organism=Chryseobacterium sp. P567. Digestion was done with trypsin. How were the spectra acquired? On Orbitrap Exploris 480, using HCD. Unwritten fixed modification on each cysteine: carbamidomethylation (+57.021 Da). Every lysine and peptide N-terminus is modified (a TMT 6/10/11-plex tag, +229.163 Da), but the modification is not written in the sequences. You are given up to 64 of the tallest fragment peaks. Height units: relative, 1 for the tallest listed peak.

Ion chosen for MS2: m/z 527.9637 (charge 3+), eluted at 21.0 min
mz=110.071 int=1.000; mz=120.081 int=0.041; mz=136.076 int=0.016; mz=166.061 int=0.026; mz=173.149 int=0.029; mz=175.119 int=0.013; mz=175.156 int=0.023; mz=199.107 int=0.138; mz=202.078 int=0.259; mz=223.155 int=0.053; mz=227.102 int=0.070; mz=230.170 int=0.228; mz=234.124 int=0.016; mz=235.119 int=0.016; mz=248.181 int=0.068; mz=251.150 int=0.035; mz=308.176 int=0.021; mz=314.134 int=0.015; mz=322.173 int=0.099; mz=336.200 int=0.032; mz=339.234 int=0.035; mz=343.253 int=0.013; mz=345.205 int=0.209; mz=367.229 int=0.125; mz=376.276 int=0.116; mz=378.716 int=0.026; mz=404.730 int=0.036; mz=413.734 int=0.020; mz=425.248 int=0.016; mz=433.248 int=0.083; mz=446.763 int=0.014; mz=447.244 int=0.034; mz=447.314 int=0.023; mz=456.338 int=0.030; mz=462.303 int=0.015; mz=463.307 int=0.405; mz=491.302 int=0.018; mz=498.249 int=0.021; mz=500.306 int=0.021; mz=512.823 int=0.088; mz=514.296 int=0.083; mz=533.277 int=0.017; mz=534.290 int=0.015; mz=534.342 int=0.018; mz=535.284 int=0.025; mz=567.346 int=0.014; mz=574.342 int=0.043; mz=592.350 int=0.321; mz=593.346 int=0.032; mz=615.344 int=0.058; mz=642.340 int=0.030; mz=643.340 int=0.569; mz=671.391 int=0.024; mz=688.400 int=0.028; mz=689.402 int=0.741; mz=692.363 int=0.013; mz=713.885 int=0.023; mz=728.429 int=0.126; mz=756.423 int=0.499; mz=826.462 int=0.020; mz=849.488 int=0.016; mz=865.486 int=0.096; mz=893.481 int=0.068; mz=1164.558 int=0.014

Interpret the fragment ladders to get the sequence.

The precursor m/z of 527.9637 at charge 3+ translates to a neutral mass of 1580.869 Da.

Beginning at water plus a proton (19.018), read the y ions from the C-terminus:
y1 376.276: +357.258 = K(+229.16)
y2 463.307: +87.031 = S
y3 592.350: +129.043 = E
y4 689.402: +97.052 = P
y5 826.462: +137.060 = H
Taking the last y ion from MH+ leaves 755.41 = a gap (residues unknown)

b ions: N-terminus first, starting mass one proton (1.007):
b1 367.229: +366.222 = H with the terminal +229.16
b2 514.296: +147.067 = F
b3 643.340: +129.044 = E
b4 756.423: +113.083 = L/I
b5 893.481: +137.058 = H

Matched to HFELHPESK, 1580.872 Da calc. The steps do not tell L from I, so the letters chosen there are not shown by the ladders.

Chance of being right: 99%
Peak annotations: y1 (376.276), y2 (463.307), y3 (592.350), y4 (689.402), y4(2+) (345.205), y5 (826.462), y5(2+) (413.734), b1 (367.229), b2 (514.296), b3 (643.340), b3(2+) (322.173), b4 (756.423), b4(2+) (378.716), b5 (893.481), b5(2+) (447.244), y3-18 (574.342), y4-18 (671.391), y4-18(2+) (336.200), y5-18(2+) (404.730), a1 (339.234), a3 (615.344), a4 (728.429), a5 (865.486), internal-PE-28 (199.107), internal-LH-28 (223.155), internal-PE (227.102), internal-HP (235.119), internal-LH (251.150), internal-PES (314.134), imm(H) (110.071), imm(F) (120.081), whole tag (230.170)